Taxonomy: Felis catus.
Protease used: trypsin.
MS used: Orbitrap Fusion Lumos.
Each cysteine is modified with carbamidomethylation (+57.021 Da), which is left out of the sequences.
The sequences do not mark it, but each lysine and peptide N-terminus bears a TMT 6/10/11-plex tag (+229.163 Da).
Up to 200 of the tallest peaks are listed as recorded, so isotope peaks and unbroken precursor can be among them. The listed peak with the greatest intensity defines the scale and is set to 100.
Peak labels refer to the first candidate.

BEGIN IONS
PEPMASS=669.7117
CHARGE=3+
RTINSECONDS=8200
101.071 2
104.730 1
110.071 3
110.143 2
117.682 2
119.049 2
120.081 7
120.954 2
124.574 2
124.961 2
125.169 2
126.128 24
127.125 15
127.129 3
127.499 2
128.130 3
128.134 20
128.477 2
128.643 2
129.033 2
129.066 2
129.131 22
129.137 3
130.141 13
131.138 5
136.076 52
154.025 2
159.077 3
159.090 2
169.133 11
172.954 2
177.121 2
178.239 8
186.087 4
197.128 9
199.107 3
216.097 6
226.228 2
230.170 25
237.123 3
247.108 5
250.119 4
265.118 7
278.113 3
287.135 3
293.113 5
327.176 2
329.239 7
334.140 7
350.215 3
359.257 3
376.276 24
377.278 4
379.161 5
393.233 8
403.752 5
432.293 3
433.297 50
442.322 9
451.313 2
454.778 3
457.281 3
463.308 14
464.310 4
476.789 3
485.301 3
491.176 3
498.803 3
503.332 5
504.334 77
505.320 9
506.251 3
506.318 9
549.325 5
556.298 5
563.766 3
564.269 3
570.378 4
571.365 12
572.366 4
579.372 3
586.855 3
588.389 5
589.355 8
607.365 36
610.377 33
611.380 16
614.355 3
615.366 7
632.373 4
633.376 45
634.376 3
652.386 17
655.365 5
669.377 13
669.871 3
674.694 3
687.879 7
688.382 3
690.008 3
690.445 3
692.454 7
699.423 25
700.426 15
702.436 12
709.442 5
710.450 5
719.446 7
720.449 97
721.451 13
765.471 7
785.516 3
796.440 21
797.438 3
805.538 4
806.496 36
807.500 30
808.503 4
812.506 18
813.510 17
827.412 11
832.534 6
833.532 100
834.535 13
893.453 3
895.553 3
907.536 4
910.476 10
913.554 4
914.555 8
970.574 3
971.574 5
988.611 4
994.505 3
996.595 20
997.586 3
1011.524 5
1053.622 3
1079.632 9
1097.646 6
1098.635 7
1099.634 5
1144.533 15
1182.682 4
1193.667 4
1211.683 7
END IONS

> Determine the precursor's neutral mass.
2006.113 Da, where the mass equals 3 times (m/z − 1.00728).

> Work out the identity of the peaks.
y1 +K	376.276
y2 +G	433.297
y3 +A	504.334
y4 +E	633.376
y5 +Y	796.440
y6 +N	910.476
y7 +T	1011.524
b1 +Y	393.233
b3 +IT	607.365
b4 +L	720.449
b5 +I	833.532
b6 +Y	996.595
b7 +T	1097.646
b8 +N	1211.683
y4-H2O	615.366
y6-NH3	893.453
y7-NH3	994.505
b3-H2O	589.355
b4-H2O	702.436
b7-H2O	1079.632
b8-H2O	1193.667
a3	579.372
a4	692.454
a5	805.538
int AG-CO	101.071
int AG	129.066
int TN	216.097
int YT-CO	237.123
int YT-H2O	247.108
int NY-CO	250.119
int YT	265.118
int NY	278.113
int YE	293.113
int YTN	379.161
imm. Y	136.076
intact tag	230.170
reporter	126.128
reporter	127.125
reporter	127.129
reporter	128.130
reporter	128.134
reporter	129.131
reporter	129.137
reporter	130.141
reporter	131.138
y1 isotope	377.278
y4 isotope	634.376
b4 isotope	721.451
y5 isotope	797.438
b5 isotope	834.535

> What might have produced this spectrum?
YITLIYTNYEAGK
Posterior probability: 0.99
Other possibilities: none
Likely interfering peptide: VLEQLTGQTPVFSK/3 at m/z 669.06, with b2 442.322, y2 463.308, b3 571.365, y3 610.377, b4 699.423, y4 709.442, y5 806.496, b5 812.506, b6 913.554, b7 970.574, b8 1098.635